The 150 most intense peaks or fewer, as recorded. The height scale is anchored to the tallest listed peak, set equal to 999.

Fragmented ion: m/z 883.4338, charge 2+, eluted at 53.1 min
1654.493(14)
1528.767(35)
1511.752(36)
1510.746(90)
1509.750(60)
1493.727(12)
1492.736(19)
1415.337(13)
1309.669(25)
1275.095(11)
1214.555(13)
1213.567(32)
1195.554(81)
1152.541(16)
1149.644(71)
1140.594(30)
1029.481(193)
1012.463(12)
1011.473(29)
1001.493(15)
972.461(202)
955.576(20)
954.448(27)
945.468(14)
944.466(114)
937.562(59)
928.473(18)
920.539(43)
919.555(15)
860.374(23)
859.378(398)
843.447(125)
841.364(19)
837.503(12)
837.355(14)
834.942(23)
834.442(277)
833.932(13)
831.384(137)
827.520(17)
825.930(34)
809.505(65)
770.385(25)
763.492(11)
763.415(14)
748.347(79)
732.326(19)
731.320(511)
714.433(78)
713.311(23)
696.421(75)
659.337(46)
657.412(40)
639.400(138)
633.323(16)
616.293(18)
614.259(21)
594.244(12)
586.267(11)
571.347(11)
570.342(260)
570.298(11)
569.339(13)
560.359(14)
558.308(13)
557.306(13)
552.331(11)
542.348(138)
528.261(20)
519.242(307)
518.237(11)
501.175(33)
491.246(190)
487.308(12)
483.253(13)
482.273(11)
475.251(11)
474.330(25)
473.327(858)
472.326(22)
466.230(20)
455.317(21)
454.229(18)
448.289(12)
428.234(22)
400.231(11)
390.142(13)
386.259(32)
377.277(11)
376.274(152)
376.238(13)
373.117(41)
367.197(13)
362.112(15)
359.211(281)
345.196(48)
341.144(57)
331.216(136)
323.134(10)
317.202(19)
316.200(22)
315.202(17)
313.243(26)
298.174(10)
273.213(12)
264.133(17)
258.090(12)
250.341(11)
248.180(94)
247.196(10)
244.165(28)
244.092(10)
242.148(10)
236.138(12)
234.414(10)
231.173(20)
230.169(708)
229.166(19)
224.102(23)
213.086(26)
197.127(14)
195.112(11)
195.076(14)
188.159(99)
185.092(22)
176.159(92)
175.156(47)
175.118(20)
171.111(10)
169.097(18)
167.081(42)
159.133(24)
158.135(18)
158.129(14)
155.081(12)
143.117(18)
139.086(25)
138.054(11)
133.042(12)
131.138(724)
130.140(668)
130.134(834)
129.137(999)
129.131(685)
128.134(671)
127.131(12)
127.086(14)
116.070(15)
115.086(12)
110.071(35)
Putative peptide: [+229.1629]-EC[+57.0215]PDQLGPS[+79.9663]PK[+229.1629]
How sure: confident
Lower-ranked matches: none in contention
Chemical formula: C67[13C]8H123N16[15N]2O26PS | Theoretical neutral mass: 1764.8523 Da | Precursor mass error: +0.4 ppm | Share of listed intensity explained: 80% | Backbone bonds with an ion: 9 of 10 | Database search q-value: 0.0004 | Taxon: Homo sapiens | Residues the ladder does not order: P8-S9
Fragment ions: 127.09 int. GP-28 | 127.13 reporter ion | 128.13 reporter ion | 129.13 reporter ion | 129.14 reporter ion | 130.13 reporter ion | 130.14 reporter ion | 131.14 reporter ion | 133.04 immonium C(cam) | 143.12 int. LG-28 | 155.08 int. GP | 171.11 int. LG | 185.09 int. PD-28 | 213.09 int. PD | 230.17 cleaved tag | 231.17 cleaved tag iso1 | 242.15 int. QL | 244.09 int. DQ | 258.09 int. C[+57.0215]P | 331.22 a1 | 341.14 int. PDQ | 359.21 b1 | 362.11 int. PS[+79.9663]P | 373.12 int. C[+57.0215]PD | 376.27 y1 | 377.28 y1 iso1 | 454.23 int. PDQL | 455.32 y2-18 | 473.33 y2 | 474.33 y2 iso1 | 491.25 a2 | 501.18 int. C[+57.0215]PDQ | 519.24 b2 | 542.35 y3-98 | 616.29 b3 | 639.40 y4-98 | 696.42 y5-98 | 713.31 b4-18 | 731.32 b4 | 732.33 b4 iso1 | 809.51 y6-98 | 831.38 a5 | 834.44 p-98^2+ | 834.94 p-98^2+ iso1 | 841.36 b5-18 | 859.38 b5 | 860.37 b5 iso1 | 937.56 y7-98 | 944.47 a6 | 945.47 a6 iso1 | 954.45 b6-18 | 972.46 b6 | 1001.49 a7 | 1011.47 b7-18 | 1012.46 b7-17 | 1029.48 b7 | 1149.64 y9-98 | 1195.55 b9-98 | 1309.67 y10-98

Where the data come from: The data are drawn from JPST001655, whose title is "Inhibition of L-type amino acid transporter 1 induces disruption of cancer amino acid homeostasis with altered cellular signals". The sample analysed here came from Homo sapiens. Proteins were digested with trypsin. Run on Q Exactive.